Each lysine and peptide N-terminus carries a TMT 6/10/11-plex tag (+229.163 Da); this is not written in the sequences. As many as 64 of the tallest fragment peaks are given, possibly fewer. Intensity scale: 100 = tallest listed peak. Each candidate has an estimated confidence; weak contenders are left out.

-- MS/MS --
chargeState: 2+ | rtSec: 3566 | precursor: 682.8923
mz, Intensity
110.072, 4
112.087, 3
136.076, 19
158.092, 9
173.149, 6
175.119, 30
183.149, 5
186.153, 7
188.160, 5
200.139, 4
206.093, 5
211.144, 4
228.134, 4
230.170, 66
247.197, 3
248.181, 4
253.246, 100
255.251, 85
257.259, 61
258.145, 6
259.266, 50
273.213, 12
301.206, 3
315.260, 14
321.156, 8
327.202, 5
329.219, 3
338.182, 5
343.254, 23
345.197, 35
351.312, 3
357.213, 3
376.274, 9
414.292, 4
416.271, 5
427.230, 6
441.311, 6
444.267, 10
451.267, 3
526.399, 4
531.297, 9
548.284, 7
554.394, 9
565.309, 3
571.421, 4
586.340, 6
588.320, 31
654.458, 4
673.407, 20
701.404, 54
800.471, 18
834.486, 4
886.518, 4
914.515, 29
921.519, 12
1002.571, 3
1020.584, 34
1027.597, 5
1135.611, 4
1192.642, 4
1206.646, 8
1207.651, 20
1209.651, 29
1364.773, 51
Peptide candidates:
1) DVSGLVNLYR - confident
Chemical formula: C58[13C]4H102N15[15N]O18; Calculated mass: 1363.7663 Da; Precursor mass error: +2.8 ppm; Share of listed intensity explained: 48%; Cleavages seen: 9 of 9; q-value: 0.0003; Measured neutral mass: 1363.770 Da
Fragment ions: Imm-R-NH3 112.087, Imm-Y 136.076, y1-NH3 158.092, y1 175.119, intact tag 230.170, internal SGL 258.145, y2-NH3 321.156, internal LVN 327.202, y2 338.182, b1 345.197, internal VSGL 357.213, a2 416.271, b2 444.267, y3 451.267, b3 531.297, y4-NH3 548.284, y4 565.309, b4 588.320, a5 673.407, b5 701.404, b6 800.471, y7 834.486, a7 886.518, b7 914.515, y8 921.519, y9-H2O 1002.571, y9 1020.584, b8 1027.597, precursor 1364.773

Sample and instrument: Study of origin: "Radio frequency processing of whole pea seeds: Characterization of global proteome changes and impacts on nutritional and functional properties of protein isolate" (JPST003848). The sample analysed here came from Lathyrus oleraceus subsp. oleraceus. Recorded for this sample: material: seed protein isolate. The proteins underwent trypsin digestion. Instrument of acquisition: Q Exactive.